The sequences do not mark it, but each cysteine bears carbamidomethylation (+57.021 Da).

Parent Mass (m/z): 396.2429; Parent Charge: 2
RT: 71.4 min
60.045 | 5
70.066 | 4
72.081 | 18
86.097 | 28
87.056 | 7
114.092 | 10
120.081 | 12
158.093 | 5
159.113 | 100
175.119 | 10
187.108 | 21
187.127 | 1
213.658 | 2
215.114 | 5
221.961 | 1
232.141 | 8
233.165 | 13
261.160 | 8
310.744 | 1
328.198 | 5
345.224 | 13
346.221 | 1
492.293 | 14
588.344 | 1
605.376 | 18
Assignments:
| m/z | ion |
|---|---|
| 175.119 | y1+ +R |
| 232.141 | y2+ +G |
| 345.224 | y3+ +L |
| 492.293 | y4+ +F |
| 605.376 | y5+ +L |
| 187.108 | b2+ +SV |
| 158.093 | y1-NH3+ |
| 215.114 | y2-NH3+ |
| 328.198 | y3-NH3+ |
| 60.045 | a1+ |
| 159.113 | a2+ |
| 233.165 | LF-CO internal |
| 261.160 | LF internal |
| 72.081 | imm V |
| 86.097 | imm L/I |
| 120.081 | imm F |
Potential peptides:
#1 SVLFLGR - secure
Molecular formula: C37H62N10O9 | Calculated mass: 790.4701 Da | Error: +1.4 ppm | Intensity explained: 91% | Cleavages seen: 5 of 6 | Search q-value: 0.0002 | Order not fixed by the main ion series: S1-V2

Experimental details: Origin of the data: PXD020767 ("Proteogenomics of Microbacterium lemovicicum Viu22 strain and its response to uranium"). Organism of origin: Microbacterium sp. LEw-1055. Sample details: strain: Viu22. The digesting enzyme was trypsin. Source instrument: Q Exactive HF.